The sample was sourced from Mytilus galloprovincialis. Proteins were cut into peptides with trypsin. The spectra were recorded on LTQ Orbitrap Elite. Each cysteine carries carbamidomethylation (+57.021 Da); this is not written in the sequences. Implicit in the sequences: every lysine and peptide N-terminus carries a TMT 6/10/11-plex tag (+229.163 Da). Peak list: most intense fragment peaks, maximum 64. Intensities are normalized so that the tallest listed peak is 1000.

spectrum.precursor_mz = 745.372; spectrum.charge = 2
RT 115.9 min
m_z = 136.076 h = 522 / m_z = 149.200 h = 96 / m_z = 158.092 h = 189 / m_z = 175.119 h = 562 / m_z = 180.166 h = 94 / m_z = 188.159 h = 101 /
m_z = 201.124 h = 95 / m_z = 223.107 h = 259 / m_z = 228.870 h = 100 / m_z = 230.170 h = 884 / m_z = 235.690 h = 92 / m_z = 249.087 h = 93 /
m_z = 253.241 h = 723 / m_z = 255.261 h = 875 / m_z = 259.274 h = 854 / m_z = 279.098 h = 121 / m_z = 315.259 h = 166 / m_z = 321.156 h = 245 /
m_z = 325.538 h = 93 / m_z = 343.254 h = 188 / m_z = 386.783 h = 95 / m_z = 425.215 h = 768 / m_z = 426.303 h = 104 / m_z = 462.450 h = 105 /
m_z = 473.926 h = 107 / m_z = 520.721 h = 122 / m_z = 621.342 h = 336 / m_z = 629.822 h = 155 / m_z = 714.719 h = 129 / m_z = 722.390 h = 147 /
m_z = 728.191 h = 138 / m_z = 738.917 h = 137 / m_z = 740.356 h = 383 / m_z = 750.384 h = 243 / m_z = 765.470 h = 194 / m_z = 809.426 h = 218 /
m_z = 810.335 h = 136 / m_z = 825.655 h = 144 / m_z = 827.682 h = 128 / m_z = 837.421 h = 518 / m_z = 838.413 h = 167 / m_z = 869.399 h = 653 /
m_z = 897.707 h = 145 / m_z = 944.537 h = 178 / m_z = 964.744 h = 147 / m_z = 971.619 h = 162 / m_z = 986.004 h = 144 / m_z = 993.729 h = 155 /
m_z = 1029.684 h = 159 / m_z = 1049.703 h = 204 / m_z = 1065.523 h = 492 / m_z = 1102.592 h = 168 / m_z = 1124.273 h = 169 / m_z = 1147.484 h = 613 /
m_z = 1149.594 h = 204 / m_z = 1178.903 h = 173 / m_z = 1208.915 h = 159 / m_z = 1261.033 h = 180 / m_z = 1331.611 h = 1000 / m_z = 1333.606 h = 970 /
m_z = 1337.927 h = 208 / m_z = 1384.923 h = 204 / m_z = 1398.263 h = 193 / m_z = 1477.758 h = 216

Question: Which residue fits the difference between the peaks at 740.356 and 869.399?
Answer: Gap: 129.043 | Match: glutamate (E) | Residue mass: 129.043

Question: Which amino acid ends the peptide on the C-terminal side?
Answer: That is arginine (R).

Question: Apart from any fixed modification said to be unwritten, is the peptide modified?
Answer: Modifications to report: none.

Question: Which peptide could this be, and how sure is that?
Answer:
* LYDESIDSYR (confident, 99%)

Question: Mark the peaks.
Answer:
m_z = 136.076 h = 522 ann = imm. Y / m_z = 149.200 h = 96 ann = ? / m_z = 158.092 h = 189 ann = y1-NH3 / m_z = 175.119 h = 562 ann = y1 / m_z = 180.166 h = 94 ann = ? / m_z = 188.159 h = 101 ann = ? /
m_z = 201.124 h = 95 ann = ? / m_z = 223.107 h = 259 ann = ? / m_z = 228.870 h = 100 ann = ? / m_z = 230.170 h = 884 ann = cleaved tag / m_z = 235.690 h = 92 ann = ? / m_z = 249.087 h = 93 ann = ? /
m_z = 253.241 h = 723 ann = ? / m_z = 255.261 h = 875 ann = ? / m_z = 259.274 h = 854 ann = ? / m_z = 279.098 h = 121 ann = ? / m_z = 315.259 h = 166 ann = a1 / m_z = 321.156 h = 245 ann = y2-NH3 /
m_z = 325.538 h = 93 ann = ? / m_z = 343.254 h = 188 ann = b1 / m_z = 386.783 h = 95 ann = ? / m_z = 425.215 h = 768 ann = y3 / m_z = 426.303 h = 104 ann = ? / m_z = 462.450 h = 105 ann = ? /
m_z = 473.926 h = 107 ann = ? / m_z = 520.721 h = 122 ann = ? / m_z = 621.342 h = 336 ann = b3 / m_z = 629.822 h = 155 ann = ? / m_z = 714.719 h = 129 ann = ? / m_z = 722.390 h = 147 ann = a4 /
m_z = 728.191 h = 138 ann = ? / m_z = 738.917 h = 137 ann = ? / m_z = 740.356 h = 383 ann = y6 / m_z = 750.384 h = 243 ann = b4 / m_z = 765.470 h = 194 ann = ? / m_z = 809.426 h = 218 ann = a5 /
m_z = 810.335 h = 136 ann = ? / m_z = 825.655 h = 144 ann = ? / m_z = 827.682 h = 128 ann = ? / m_z = 837.421 h = 518 ann = b5 / m_z = 838.413 h = 167 ann = ? / m_z = 869.399 h = 653 ann = y7 /
m_z = 897.707 h = 145 ann = ? / m_z = 944.537 h = 178 ann = ? / m_z = 964.744 h = 147 ann = ? / m_z = 971.619 h = 162 ann = ? / m_z = 986.004 h = 144 ann = ? / m_z = 993.729 h = 155 ann = ? /
m_z = 1029.684 h = 159 ann = ? / m_z = 1049.703 h = 204 ann = ? / m_z = 1065.523 h = 492 ann = b7 / m_z = 1102.592 h = 168 ann = ? / m_z = 1124.273 h = 169 ann = ? / m_z = 1147.484 h = 613 ann = y9 /
m_z = 1149.594 h = 204 ann = ? / m_z = 1178.903 h = 173 ann = ? / m_z = 1208.915 h = 159 ann = ? / m_z = 1261.033 h = 180 ann = ? / m_z = 1331.611 h = 1000 ann = ? / m_z = 1333.606 h = 970 ann = ? /
m_z = 1337.927 h = 208 ann = ? / m_z = 1384.923 h = 204 ann = ? / m_z = 1398.263 h = 193 ann = ? / m_z = 1477.758 h = 216 ann = ?

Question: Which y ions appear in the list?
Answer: y1, y3, y6, y7 and y9.